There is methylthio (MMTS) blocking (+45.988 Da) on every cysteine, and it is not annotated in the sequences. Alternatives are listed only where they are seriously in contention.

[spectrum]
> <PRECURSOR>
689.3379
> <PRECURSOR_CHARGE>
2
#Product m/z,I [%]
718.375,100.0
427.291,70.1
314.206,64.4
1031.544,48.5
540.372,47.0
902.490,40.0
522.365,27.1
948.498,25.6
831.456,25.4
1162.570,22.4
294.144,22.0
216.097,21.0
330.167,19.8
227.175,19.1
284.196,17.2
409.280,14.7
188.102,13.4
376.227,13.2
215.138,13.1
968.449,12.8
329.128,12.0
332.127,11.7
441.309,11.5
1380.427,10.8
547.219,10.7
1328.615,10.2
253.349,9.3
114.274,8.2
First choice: NTMEALPACLLR
Confidence in the match: 0.90
Other possibilities: none in contention
Formula: C57H100N16O17S3
Theoretical neutral mass: 1376.6614 Da
Error: -0.1 ppm
Explained intensity: 45%
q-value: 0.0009
Protein match: Thymidine kinase, cytosolic (TK1, P04183)
Location: 71-82
Organism: Homo sapiens
Observed mass: 1376.661 Da
Stretches of unproven order: N1-T2, P7-R12
What each peak is: y6 (718.375) | y9 (1031.544) | y8 (902.490) | y7 (831.456) | y10 (1162.570) | b2 (216.097) | internal LL (227.175) | a2 (188.102) | b3-H2O (329.128) | internal MEA (332.127) | b5 (547.219)

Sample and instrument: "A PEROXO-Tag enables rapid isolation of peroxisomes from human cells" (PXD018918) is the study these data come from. Material from Homo sapiens was analysed. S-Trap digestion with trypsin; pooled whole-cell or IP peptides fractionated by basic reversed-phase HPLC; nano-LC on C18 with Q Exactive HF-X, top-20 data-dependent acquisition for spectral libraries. Conditions of this sample: strain: HEK293T; material: whole-cell lysate; extract: none (whole-cell digest); pool: Control-PEROXO and HA-PEROXO cells combined, high pH fractionated. Enzyme: trypsin. Instrument of acquisition: Q Exactive HF-X.